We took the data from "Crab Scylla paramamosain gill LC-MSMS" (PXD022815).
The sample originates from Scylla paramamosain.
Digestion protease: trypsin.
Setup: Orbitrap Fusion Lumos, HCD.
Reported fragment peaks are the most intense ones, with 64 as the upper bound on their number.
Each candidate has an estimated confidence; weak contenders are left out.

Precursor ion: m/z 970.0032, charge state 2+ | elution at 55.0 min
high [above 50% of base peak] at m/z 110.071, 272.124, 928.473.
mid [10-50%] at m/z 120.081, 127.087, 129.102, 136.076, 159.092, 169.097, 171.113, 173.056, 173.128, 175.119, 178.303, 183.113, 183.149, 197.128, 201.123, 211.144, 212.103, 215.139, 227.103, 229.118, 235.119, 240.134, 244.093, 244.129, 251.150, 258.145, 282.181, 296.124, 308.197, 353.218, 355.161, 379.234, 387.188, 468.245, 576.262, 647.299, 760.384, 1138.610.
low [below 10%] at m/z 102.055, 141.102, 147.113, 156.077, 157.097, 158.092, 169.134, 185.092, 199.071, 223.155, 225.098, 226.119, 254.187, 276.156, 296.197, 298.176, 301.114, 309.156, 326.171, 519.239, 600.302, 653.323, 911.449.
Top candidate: DGVLTVESPLPAIAGNEEK - firm, 99%
Elemental formula: C84H139N21O31
Cleavages seen: 10 of 18
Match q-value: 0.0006
Measured neutral mass: 1937.992 Da
Annotated peaks:
- 147.113: y(1)
- 276.156: y(2)
- 519.239: y(4)
- 576.262: y(5)
- 647.299: y(6)
- 760.384: y(7)
- 928.473: y(9)
- 1138.610: y(11)
- 173.056: b(2)
- 272.124: b(3)
- 129.102: y(1)-H2O
- 258.145: y(2)-H2O
- 387.188: y(3)-H2O
- 911.449: y(9)-NH3
- 468.245: b(5)-H2O
- 244.129: a(3)
- 282.181: int(LPA)
- 298.176: int(SPL)
- 301.114: int(GNE)
- 308.197: int(PLP)
- 353.218: int(PAIA)
- 379.234: int(PLPA)
- 102.055: Imm-E